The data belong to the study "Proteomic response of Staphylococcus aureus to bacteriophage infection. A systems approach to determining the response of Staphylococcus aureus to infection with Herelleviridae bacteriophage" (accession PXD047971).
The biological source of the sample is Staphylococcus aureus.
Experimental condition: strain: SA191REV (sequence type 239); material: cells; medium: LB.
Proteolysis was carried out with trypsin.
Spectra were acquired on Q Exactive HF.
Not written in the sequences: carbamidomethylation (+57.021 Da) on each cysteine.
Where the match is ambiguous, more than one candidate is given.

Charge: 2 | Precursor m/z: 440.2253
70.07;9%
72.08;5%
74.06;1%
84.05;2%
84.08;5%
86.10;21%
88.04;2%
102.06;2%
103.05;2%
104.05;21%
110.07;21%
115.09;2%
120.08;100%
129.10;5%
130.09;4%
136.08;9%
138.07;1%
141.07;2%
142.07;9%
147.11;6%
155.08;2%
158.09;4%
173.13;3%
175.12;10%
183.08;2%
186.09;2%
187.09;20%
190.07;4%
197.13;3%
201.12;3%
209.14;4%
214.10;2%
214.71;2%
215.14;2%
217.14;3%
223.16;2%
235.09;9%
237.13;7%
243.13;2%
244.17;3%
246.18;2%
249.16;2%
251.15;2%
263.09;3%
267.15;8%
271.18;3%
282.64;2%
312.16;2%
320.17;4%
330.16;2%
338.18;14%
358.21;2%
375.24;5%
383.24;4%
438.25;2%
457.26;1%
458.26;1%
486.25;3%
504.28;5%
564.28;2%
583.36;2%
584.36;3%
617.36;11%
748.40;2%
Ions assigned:
| m/z | ion |
|---|---|
| 175.12 | y1+ +R |
| 375.24 | y3+ +SI |
| 504.28 | y4+ +E |
| 617.36 | y5+ +L |
| 748.40 | y6+ +M |
| 263.09 | b2+ +MM |
| 158.09 | y1-NH3+ |
| 271.18 | y2-NH3+ |
| 358.21 | y3-NH3+ |
| 235.09 | a2+ |
| 312.16 | int(LES-H2O) |
| 330.16 | int(LES) |
| 84.05 | Imm-E-H2O |
| 86.10 | Imm-L/I |
| 102.06 | Imm-E |
| 104.05 | Imm-M |
Call: MMLESIR
Confidence: near certain
Modified residues: none; Chemical formula: C36H66N10O11S2; Calculated mass: 878.4354 Da; Share of listed intensity explained: 26%; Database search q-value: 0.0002; Neutral mass: 878.436 Da